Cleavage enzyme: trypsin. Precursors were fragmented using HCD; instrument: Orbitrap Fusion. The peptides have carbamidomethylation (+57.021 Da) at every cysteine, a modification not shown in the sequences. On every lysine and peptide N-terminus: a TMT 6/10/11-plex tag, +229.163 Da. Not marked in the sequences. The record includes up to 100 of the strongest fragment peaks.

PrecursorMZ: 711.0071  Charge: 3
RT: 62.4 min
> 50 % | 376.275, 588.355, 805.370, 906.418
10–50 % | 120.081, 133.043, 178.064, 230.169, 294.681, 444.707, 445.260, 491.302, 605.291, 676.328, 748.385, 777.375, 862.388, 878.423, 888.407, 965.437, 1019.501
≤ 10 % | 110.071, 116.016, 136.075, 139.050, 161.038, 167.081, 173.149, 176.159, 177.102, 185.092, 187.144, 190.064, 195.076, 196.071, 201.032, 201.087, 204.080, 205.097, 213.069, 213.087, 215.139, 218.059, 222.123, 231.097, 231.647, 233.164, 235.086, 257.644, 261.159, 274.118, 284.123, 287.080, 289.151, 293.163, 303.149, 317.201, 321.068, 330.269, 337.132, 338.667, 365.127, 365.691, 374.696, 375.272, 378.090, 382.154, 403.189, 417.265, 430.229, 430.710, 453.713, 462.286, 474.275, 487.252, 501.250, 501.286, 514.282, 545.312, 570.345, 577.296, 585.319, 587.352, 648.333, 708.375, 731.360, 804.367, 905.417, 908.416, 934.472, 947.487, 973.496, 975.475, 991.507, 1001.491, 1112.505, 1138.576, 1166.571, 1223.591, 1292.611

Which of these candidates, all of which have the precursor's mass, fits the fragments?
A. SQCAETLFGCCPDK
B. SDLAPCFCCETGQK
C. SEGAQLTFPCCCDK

A.

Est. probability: 99%
Fragment ions: 120.081 [Imm-F], 133.043 [Imm-C(cam)], 177.102 [int FG-CO], 185.092 [int PD-CO], 187.144 [int TL-CO], 190.064 [int GC-CO], 201.087 [int AE], 205.097 [int FG], 213.087 [int PD], 215.139 [int TL], 218.059 [int GC], 230.169 [cleaved tag], 231.097 [int ET], 233.164 [int LF-CO], 261.159 [int LF], 294.681 [y3²⁺], 317.201 [b1], 321.068 [int CC], 365.127 [int FGC], 365.691 [y4-H2O²⁺], 374.696 [y4²⁺], 376.275 [y1], 378.090 [int GCC], 417.265 [a2], 445.260 [b2], 474.275 [y2-NH3], 491.302 [y2], 570.345 [y3-H2O], 577.296 [a3], 588.355 [y3], 605.291 [b3], 648.333 [a4], 676.328 [b4], 731.360 [y4-NH3], 748.385 [y4], 777.375 [a5], 805.370 [b5], 878.423 [a6], 888.407 [b6-H2O], 906.418 [b6], 908.416 [y5], 965.437 [y6], 991.507 [a7], 1001.491 [b7-H2O], 1019.501 [b7], 1112.505 [y7], 1138.576 [a8], 1166.571 [b8], 1223.591 [b9]